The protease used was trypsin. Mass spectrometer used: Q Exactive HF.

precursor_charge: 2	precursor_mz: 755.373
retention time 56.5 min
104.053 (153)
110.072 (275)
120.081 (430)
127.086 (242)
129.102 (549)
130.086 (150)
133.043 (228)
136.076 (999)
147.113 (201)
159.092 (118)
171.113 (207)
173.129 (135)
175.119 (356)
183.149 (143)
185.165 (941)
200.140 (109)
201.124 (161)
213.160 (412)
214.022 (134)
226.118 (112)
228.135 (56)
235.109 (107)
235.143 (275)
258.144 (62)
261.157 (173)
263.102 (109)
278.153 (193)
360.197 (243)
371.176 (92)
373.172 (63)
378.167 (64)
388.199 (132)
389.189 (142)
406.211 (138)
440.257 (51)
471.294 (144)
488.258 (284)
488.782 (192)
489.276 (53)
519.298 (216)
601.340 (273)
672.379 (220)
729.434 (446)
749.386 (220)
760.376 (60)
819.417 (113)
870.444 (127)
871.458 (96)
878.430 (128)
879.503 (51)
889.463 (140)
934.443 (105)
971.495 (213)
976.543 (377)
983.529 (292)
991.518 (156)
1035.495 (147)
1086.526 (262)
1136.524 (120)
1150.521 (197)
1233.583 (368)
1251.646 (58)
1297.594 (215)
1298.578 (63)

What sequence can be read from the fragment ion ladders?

A precursor at m/z 755.373 with charge 2+ means a neutral mass of 1508.731 Da.

Take water plus a proton (19.018) as the start and read the y series from the C-terminus:
y1 175.119: +156.101 = R
y3 360.197: +185.078 = a gap consistent with A + N, or G + Q
y4 488.258: +128.061 = Q
y5 601.340: +113.082 = L/I
y6 672.379: +71.039 = A
y7 819.417: +147.038 = M(+15.99)
y8 934.443: +115.026 = D
y9 1035.495: +101.052 = T
y10 1150.521: +115.026 = D
y11 1297.594: +147.073 = F
What is left from the last y ion to MH+: 212.14 = a gap consistent with L/I + V

These steps get as far as (212.14 Da)FDTDM(ox)ALQ(185.078 Da)R, leaving the gaps open. Each L may be isoleucine.

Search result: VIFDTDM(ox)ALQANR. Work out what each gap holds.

- VI: calculated 212.152, observed 212.14
- AN: calculated 185.080, observed 185.078
The peptide's calculated mass is 1508.729 Da.

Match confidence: secure, 99%
Peaks accounted for:
175.119 y_1
360.197 y_3
488.258 y_4
601.340 y_5
672.379 y_6
819.417 y_7
934.443 y_8
1035.495 y_9
1150.521 y_10
1297.594 y_11
213.160 b_2
870.444 y_8-CH4SO
971.495 y_9-CH4SO
1233.583 y_11-CH4SO
185.165 a_2
104.053 imm M
120.081 imm F
Another precursor seems to contribute: LGSDC(cam)SC(cam)PILQMK, 2+, precursor 754.85. Ions: y_1 147.113, b_2 171.113, b_3 258.144, y_2 278.153, b_4 373.172, y_3 406.211, y_4 519.298, y_6 729.434, y_7 889.463, y_9 1136.524